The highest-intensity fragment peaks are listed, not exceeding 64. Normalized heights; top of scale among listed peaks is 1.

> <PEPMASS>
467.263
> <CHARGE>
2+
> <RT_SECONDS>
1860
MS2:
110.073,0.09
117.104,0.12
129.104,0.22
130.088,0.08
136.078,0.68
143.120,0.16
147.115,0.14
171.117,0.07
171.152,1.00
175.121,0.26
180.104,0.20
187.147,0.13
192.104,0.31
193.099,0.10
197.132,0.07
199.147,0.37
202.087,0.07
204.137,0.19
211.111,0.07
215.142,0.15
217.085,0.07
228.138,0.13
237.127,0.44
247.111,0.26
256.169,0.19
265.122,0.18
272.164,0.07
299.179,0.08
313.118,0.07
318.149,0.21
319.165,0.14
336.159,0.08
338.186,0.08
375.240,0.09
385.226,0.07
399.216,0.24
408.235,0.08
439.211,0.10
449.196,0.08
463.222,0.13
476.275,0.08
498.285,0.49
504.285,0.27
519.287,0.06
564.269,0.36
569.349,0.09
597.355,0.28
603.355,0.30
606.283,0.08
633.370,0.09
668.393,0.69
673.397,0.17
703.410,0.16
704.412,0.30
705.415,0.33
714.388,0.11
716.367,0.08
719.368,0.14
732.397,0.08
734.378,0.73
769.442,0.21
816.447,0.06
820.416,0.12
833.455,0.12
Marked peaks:
147.115 y1
673.397 y6
820.416 y7
130.088 y1-NH3
Matches: {"LM[+15.9949]PSITQK": "65%", "anything else": "35%"}
Neutral mass: 932.511 Da

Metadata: Recorded for this sample: material: bacterial cells; medium: meat simulation medium; time: exponential growth phase. The peptides come from proteins digested with trypsin. Note that the data were acquired on Q Exactive HF-X with HCD fragmentation.